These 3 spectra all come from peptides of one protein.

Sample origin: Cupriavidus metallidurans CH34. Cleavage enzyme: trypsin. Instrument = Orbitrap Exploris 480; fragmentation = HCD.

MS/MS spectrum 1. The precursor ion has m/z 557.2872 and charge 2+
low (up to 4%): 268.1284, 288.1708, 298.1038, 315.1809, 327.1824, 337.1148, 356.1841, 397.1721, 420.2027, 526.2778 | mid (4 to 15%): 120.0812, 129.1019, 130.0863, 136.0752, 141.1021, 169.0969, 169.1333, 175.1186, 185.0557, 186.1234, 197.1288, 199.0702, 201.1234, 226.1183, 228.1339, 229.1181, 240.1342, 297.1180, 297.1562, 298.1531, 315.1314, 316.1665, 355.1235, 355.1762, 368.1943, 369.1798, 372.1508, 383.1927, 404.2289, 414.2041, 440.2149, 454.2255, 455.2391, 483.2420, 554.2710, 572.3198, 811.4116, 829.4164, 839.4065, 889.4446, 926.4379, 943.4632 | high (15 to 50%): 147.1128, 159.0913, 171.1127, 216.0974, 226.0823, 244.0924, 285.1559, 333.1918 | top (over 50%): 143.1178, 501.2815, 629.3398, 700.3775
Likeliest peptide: GLNEAGAPAWK
Match probability: 0.99
Other contenders: none close
Interpreted peaks:
143.1178	a2
501.2815	y4
700.3775	y7
629.3398	y6
333.1918	y2
244.0924	internal-NE
171.1127	b2
147.1128	y1
216.0974	internal-NE-CO
226.0823	internal-NE-H2O
159.0913	imm(W)
285.1559	b3
355.1762	internal-PAW
829.4164	y8
943.4632	y9
130.0863	y1-NH3
169.0969	internal-AP
129.1019	y1-H2O
572.3198	y5
297.1562	internal-AGAP
315.1314	internal-NEA
226.1183	internal-GAP
297.1180	internal-NEA-H2O
811.4116	y8-H2O
926.4379	y9-NH3
404.2289	y3
240.1342	internal-APA
228.1339	internal-LN
316.1665	y2-NH3
141.1021	internal-AP-CO
372.1508	internal-NEAG
315.1809	y2-H2O
397.1721	b4-NH3
268.1284	b3-NH3

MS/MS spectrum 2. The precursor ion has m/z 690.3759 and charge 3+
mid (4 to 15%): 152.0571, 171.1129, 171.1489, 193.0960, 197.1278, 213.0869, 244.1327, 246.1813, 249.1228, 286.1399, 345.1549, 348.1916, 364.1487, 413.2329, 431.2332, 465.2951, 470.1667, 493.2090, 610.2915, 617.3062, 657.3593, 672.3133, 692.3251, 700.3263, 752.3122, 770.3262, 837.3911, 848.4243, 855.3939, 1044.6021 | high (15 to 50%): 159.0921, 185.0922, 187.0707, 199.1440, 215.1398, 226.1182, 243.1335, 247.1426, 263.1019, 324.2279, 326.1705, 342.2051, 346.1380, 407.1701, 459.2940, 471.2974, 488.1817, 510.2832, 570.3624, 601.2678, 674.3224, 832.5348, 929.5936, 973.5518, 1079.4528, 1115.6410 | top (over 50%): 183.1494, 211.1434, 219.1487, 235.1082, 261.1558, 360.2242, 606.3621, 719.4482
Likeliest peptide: FVTTWGYVADPLIFVVNK
Match probability: 0.99
Other contenders: none close
Interpreted peaks:
219.1487	a2
261.1558	y2
360.2242	y3
606.3621	y5
183.1494	internal-PL-CO
211.1434	internal-PL
719.4482	y6
247.1426	b2
929.5936	y8
459.2940	y4
324.2279	internal-PLI
159.0921	imm(W)
471.2974	internal-PLIF
1115.6410	y10
570.3624	internal-PLIFV
199.1440	internal-VV
326.1705	internal-DPL
407.1701	internal-WGY
674.3224	b6-H2O
187.0707	internal-AD
832.5348	y7
185.0922	internal-DP-CO
286.1399	internal-VAD
171.1489	internal-VV-CO
244.1327	y2-NH3
171.1129	internal-VA
465.2951	y8++
837.3911	b7-H2O
348.1916	b3
855.3939	b7
617.3062	b5-H2O
1044.6021	y9
213.0869	internal-DP
431.2332	b4-H2O
345.1549	internal-TWG

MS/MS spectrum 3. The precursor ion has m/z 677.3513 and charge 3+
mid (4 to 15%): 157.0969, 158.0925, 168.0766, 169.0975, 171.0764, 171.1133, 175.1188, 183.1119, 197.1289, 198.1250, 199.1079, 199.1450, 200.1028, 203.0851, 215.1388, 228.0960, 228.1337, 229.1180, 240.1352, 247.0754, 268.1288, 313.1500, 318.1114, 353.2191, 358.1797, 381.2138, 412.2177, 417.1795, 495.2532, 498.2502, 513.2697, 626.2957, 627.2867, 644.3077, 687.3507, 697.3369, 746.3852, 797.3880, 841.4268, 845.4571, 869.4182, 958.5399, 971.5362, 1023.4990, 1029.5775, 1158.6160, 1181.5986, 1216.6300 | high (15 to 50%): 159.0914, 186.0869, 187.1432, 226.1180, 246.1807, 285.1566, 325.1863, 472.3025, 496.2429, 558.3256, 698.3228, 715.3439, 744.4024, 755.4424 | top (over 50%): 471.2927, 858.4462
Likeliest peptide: QGVIDMAVGSTINWSPQVK
Match probability: 0.99
Other contenders: none close
Interpreted peaks:
471.2927	y4
858.4462	y7
226.1180	internal-PQ
558.3256	y5
159.0914	imm(W)
715.3439	b7
285.1566	b3
744.4024	y6
496.2429	b5-NH3
186.0869	b2
325.1863	internal-PQV
187.1432	internal-TI-CO
246.1807	y2
698.3228	b7-NH3
697.3369	b7-H2O
971.5362	y8
495.2532	b5-H2O
627.2867	b6-NH3
229.1180	internal-ID
1216.6300	y11
228.1337	internal-IN
841.4268	y7-NH3
644.3077	b6
171.1133	internal-AV
318.1114	internal-DMA
626.2957	b6-H2O
247.0754	internal-DM
268.1288	b3-NH3
215.1388	internal-TI
412.2177	internal-SPQV
157.0969	internal-GV
313.1500	internal-SPQ
381.2138	b4-NH3
158.0925	a2
198.1250	internal-PQ-CO
797.3880	b8-NH3
417.1795	internal-DMAV
197.1289	internal-TI-H2O
513.2697	b5
168.0766	b2-H2O
687.3507	a7
203.0851	internal-MA

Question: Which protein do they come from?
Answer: TRAP dicarboxylate transporter, DctP subunit (Rmet_1150, Q1LP90).

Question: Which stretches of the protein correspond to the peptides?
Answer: QGVIDMAVGSTINWSPQVK (88-106), FVTTWGYVADPLIFVVNK (233-250), GLNEAGAPAWK (282-292).

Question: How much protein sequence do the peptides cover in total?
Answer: That is 48 of 343 residues, so 14%.